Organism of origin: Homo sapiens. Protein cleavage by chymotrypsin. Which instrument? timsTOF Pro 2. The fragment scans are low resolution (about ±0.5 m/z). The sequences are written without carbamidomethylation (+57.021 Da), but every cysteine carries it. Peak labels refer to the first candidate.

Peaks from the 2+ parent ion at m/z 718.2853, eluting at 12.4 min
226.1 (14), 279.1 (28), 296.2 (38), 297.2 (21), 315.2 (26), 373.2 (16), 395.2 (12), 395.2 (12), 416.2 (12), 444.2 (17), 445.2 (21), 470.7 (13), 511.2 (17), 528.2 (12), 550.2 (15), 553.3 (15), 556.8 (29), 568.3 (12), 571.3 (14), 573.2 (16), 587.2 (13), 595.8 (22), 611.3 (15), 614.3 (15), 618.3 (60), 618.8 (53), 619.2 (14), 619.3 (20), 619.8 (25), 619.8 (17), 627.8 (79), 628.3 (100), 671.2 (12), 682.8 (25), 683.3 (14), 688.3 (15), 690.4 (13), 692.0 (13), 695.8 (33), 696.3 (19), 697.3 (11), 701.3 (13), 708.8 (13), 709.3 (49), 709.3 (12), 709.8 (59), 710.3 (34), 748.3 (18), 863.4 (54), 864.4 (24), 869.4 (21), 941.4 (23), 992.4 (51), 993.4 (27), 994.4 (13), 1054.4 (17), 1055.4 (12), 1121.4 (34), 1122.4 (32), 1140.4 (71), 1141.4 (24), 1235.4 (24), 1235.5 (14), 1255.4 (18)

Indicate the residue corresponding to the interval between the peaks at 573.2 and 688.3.
Delta = 115.1; match: aspartate (D) (residue mass 115.0).

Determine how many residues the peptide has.
A total of 12 residues.

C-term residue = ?
It is tyrosine (Y).

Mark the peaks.
  627.8 b11²⁺
  1140.4 b10
  618.3 y10²⁺
  863.4 y7
  992.4 y8
  709.3 p-H2O²⁺
  296.2 y2
  1121.4 y9
  279.1 y2-NH3
  993.4 y8 iso1
  315.2 b3
  682.8 y11²⁺
  1235.4 y10
  864.4 y7 iso1
  1141.4 b10 iso1
  619.3 y5
  748.3 y6
  444.2 b4
  573.2 b5
  688.3 b6
  671.2 b6-NH3
  395.2 y3
  416.2 a4

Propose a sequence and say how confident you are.
1. AENEEDEHSVNY	99%

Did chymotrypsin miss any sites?
The peptide contains none.

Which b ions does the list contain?
b3, b4, b5, b6, b10 and b11.

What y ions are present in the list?
y2, y3, y5, y6, y7, y8, y9, y10 and y11.

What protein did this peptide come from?
Rho GDP-dissociation inhibitor 1 (ARHGDIA, P52565), residues 16 to 27.